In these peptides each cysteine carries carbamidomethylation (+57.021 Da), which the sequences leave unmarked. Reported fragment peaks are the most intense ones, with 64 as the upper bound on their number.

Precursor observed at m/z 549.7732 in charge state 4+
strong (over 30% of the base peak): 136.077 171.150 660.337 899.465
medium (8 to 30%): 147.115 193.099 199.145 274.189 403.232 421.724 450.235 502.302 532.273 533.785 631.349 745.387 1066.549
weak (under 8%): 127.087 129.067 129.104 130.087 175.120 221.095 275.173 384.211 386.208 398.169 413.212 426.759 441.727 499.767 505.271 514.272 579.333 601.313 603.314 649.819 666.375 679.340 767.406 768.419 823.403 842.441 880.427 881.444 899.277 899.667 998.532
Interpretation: KAHELSTIEGYSGYGAEQGAK
P(correct): 99%
PTMs: none; Chemical formula: C95H146N26O34; Calculated monoisotopic mass: 2195.0495 Da; Error: +6.5 ppm; Cleavages seen: 13 of 20; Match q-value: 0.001; From protein: LL-diaminopimelate aminotransferase, chloroplastic (DAP, Q93ZN9); Species: Arabidopsis thaliana; Observed mass: 2195.064 Da
Assigned peaks: 129.07 int GA, 129.10 y1-H2O, 130.09 y1-NH3, 136.08 Y immonium, 147.12 y1, 193.10 int GY-CO, 221.10 int GY, 275.17 y3, 384.21 b7^2, 386.21 y4-NH3, 403.23 y4, 505.27 b9^2, 514.27 y5-H2O, 532.27 y5, 533.79 b10^2, 579.33 b5, 603.31 y6, 649.82 b12-H2O^2, 660.34 y7, 666.38 b6, 767.41 b7, 823.40 y8, 880.43 y9, 1066.55 b10

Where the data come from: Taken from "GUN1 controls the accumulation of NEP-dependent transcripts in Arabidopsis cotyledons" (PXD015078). Sample from Arabidopsis thaliana. Recorded for this sample: strain: Col-0; genotype: wild type; material: seedlings (cotyledons); treatment: lincomycin; time: 6 days after sowing; extract: soluble protein fraction. The sample was digested using trypsin. Data were collected on Q Exactive.